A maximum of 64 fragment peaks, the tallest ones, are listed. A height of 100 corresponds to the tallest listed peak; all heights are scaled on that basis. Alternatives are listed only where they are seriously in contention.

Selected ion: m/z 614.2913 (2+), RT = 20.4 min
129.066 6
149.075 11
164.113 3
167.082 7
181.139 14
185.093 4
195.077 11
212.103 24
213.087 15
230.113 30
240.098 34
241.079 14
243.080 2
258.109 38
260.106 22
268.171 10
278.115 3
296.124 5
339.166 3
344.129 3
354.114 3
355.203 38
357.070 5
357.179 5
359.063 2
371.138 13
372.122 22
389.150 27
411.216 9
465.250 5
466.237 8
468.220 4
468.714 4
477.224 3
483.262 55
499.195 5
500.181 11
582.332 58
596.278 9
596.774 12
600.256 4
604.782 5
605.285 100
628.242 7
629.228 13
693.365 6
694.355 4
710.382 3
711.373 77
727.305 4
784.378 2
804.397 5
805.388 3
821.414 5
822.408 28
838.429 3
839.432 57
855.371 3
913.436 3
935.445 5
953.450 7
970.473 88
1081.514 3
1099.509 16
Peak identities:
* 181.139 = y1
* 268.171 = y2
* 355.203 = y3
* 483.262 = y4
* 582.332 = y5
* 711.373 = y6
* 839.432 = y7
* 970.473 = y8
* 1099.509 = y9
* 258.109 = b2
* 389.150 = b3
* 164.113 = y1-NH3
* 465.250 = y4-H2O
* 466.237 = y4-NH3
* 693.365 = y6-H2O
* 821.414 = y7-H2O
* 822.408 = y7-NH3
* 411.216 = y7-H2O^2
* 953.450 = y8-NH3
* 477.224 = y8-NH3^2
* 1081.514 = y9-H2O
* 240.098 = b2-H2O
* 241.079 = b2-NH3
* 371.138 = b3-H2O
* 372.122 = b3-NH3
* 499.195 = b4-H2O
* 500.181 = b4-NH3
* 628.242 = b5-H2O
* 629.228 = b5-NH3
* 727.305 = b6-H2O
* 855.371 = b7-H2O
* 230.113 = a2
* 605.285 = precursor-H2O^2
* 260.106 = int MQ
* 339.166 = int QEV-H2O
* 357.179 = int QEV
Peptide: QEMQEVQSSR[Label:13C(6)], 99%
PTMs: a heavy SILAC label on R10; Chemical formula: C41[13C]6H80N16O20S; Monoisotopic mass: 1226.5657 Da; Precursor mass error: +1.9 ppm; Bonds covered: 9 of 9

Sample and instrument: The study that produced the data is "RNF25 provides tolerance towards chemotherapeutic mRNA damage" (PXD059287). The analysed material came from Homo sapiens. Sample conditions: strain: HAP1; material: cells; dose: 5 µM; time: 4 hours; extract: diGly (ubiquitin remnant) peptide enrichment. Proteolysis was carried out with trypsin. These are HCD spectra acquired on Q Exactive Plus.